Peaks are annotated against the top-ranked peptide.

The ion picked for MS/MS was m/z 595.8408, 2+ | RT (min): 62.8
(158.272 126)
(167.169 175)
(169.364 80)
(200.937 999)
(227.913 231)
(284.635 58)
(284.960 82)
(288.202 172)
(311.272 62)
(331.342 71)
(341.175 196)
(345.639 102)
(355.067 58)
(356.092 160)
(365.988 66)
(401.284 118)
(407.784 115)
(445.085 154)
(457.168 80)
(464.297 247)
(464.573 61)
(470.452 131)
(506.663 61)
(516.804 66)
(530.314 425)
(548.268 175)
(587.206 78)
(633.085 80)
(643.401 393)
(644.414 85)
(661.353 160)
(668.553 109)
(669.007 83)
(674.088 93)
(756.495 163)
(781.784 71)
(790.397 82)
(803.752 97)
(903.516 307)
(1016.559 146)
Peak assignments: y2+ 288.202, y3+ 401.284, y6+ 756.495, y8++ 516.804, b5+ 548.268, b6+ 661.353, b7+ 790.397, b9+ 1016.559
Candidates, best first: {"SAEFLLQ[Deamidated]LLR": "98%"}
Modifications: deamidation on Q7
Chemical formula: C55H91N13O16
Monoisotopic mass: 1189.6707 Da
Error: -3.0 ppm
Share of listed intensity explained: 17%
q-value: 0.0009
Source protein: Large ribosomal subunit protein uL22 (RpL17, Q5UAS2)
Measured neutral mass: 1189.667 Da

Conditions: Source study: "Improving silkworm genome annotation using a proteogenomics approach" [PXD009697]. Species sampled: Bombyx mori. Proteogenomic reannotation of the silkworm genome using about 9.8 million mass spectra pooled from earlier proteomics analyses of many silkworm tissues (silk glands, gonads, head, brain, endocrine glands, hemolymph, fat body, embryo) of domestic silkworm and posterior silk gland of wild silkworm. Spectra were searched to find new genes, splice variants and corrected gene models. Peptides were produced with trypsin as the protease. The data come from LTQ Orbitrap.